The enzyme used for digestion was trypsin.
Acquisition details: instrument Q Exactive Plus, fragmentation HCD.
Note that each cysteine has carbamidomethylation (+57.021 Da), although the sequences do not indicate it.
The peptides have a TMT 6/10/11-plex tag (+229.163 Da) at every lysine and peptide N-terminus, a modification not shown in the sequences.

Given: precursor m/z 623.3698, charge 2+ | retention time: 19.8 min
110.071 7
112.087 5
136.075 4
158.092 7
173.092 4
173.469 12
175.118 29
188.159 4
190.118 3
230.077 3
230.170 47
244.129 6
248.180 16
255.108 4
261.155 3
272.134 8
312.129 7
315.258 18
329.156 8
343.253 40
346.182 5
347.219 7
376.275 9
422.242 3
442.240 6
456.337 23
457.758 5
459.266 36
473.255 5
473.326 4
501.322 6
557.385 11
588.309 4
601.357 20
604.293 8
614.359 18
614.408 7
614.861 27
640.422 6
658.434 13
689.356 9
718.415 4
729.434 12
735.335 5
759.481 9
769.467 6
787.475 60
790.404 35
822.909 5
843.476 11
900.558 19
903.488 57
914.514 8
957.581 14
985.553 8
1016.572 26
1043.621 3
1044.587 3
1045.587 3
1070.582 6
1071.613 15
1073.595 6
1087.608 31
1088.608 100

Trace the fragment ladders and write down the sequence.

A neutral mass of 1244.725 Da follows from the precursor at m/z 623.3698 with charge 2+.

y series, reading in from the C-terminus, initial value water plus a proton (19.018):
y1 175.118: +156.100 = R
y3 346.182: +171.064 = a gap that fits G + N (order open)
y4 459.266: +113.084 = L/I
y5 588.309: +129.043 = E
y6 689.356: +101.047 = T
y7 790.404: +101.048 = T
y8 903.488: +113.084 = L/I
The last y ion falls 342.24 short of MH+, which corresponds to L/I with the terminal +229.16

b series, reading in from the N-terminus, initial value a proton (1.007):
b1 343.253: +342.246 = L/I with the terminal +229.16
b2 456.337: +113.084 = L/I
b3 557.385: +101.048 = T
b4 658.434: +101.049 = T
b5 787.475: +129.041 = E
b6 900.558: +113.083 = L/I
b7 957.581: +57.023 = G
b8 1071.613: +114.032 = N
Interval from the last b ion to the full peptide (MH+ less H2O): 156.11 = R

Record: peptide LITTEIGNR, matched; mass 1244.729 Da, calculated. The masses do not tell L from I, so that choice is not read from the ladders.

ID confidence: confident, 99%
Matched peaks:
  112.087 imm(R-NH3)
  158.092 y1-NH3
  175.118 y1
  230.170 cleaved tag
  272.134 y2-NH3
  315.258 a1
  329.156 y3-NH3
  343.253 b1
  346.182 y3
  442.240 y4-NH3
  456.337 b2
  459.266 y4
  557.385 b3
  588.309 y5
  614.359 p-H2O^2
  614.861 p-NH3^2
  640.422 b4-H2O
  658.434 b4
  689.356 y6
  759.481 a5
  769.467 b5-H2O
  787.475 b5
  790.404 y7
  900.558 b6
  903.488 y8
  957.581 b7
  1043.621 a8
  1071.613 b8